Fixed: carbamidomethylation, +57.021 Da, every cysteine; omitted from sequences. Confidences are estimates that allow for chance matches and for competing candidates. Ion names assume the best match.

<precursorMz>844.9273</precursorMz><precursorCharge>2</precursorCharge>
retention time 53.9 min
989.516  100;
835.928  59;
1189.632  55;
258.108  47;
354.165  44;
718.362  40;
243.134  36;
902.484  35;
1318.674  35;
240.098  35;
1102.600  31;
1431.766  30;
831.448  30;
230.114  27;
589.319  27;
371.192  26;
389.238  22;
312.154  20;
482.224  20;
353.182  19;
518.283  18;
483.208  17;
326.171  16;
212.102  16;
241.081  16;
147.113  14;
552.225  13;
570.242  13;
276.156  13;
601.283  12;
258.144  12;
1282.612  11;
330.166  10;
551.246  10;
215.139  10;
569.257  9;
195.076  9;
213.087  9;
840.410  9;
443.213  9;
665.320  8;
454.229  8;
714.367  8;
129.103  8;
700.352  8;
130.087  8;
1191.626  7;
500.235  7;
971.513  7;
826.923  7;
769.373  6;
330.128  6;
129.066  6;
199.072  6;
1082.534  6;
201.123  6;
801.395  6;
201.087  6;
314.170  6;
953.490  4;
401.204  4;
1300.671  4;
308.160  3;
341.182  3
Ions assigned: y1 = 147.113, y2 = 276.156, y3 = 389.238, y4 = 518.283, y5 = 589.319, y6 = 718.362, y7 = 831.448, y8 = 902.484, y9 = 989.516, y10 = 1102.600, y11 = 1189.632, y12 = 1318.674, y13 = 1431.766, b2 = 258.108, b3 = 371.192, b4 = 500.235, b6 = 700.352, b9 = 971.513, y1-18 = 129.103, y1-17 = 130.087, y2-18 = 258.144, y12-18 = 1300.671, b2-18 = 240.098, b2-17 = 241.081, b3-18 = 353.182, b3-17 = 354.165, b4-18 = 482.224, b4-17 = 483.208, b5-18 = 569.257, b5-17 = 570.242, b7-18 = 769.373, b8-18 = 840.410, b9-18 = 953.490, b10-18 = 1082.534, b12-18 = 1282.612, a2 = 230.114, precursor-18^2 = 835.928, int EA = 201.087, int SL = 201.123, int EL-28 = 215.139, int EL = 243.134, int LES-18 = 312.154, int AIE = 314.170, int EAE = 330.128, int LES = 330.166, int SAIE = 401.204, int IEAE = 443.213
Call: QELESLSAIEAELEK
ID confidence: 90%
Next best: none in contention
Modified residues: none
Chemical formula: C72H121N17O29
Calculated mass: 1687.8516 Da
Mass error: -6.8 ppm
Share of listed intensity explained: 87%
Bond coverage: 13 of 14
Protein match: Chromogranin-A (CHGA, P10645)
Location: 432-446
Residues the ladder does not order: Q1-E2

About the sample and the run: Sample source (organism): Homo sapiens. How were the ions fragmented? By HCD.